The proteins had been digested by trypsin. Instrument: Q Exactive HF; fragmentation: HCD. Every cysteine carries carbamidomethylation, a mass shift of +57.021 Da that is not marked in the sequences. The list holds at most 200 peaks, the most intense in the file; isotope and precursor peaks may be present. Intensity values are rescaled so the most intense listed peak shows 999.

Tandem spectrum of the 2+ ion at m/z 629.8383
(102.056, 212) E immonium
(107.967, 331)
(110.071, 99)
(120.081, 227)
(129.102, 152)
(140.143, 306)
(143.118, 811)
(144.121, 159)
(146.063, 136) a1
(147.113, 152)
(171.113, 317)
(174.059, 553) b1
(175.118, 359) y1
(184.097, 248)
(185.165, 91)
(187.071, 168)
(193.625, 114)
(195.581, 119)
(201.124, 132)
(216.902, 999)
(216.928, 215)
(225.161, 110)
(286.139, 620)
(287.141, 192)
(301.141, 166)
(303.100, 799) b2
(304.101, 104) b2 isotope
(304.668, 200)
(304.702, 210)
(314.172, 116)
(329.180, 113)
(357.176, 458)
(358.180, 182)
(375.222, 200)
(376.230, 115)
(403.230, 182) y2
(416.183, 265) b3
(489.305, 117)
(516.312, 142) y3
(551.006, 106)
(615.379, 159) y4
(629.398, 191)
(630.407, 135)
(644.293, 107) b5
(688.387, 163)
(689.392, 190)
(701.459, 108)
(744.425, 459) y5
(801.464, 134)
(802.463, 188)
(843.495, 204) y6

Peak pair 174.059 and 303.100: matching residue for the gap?
The gap amounts to 129.041; the matching residue is glutamate (E) at residue mass 129.043.

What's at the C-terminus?
R = arginine.

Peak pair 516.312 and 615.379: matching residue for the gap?
Delta = 99.067; match: valine (V) (residue mass 99.068).

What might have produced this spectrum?
(+42.01)-MELVEVLK(+100.02)R (confidence 99%)

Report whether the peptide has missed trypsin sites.
No site was missed.

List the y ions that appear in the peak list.
y1, y2, y3, y4, y5 and y6.

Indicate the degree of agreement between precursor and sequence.
m/z calculated: 629.8392. Resulting error: -1.5 ppm.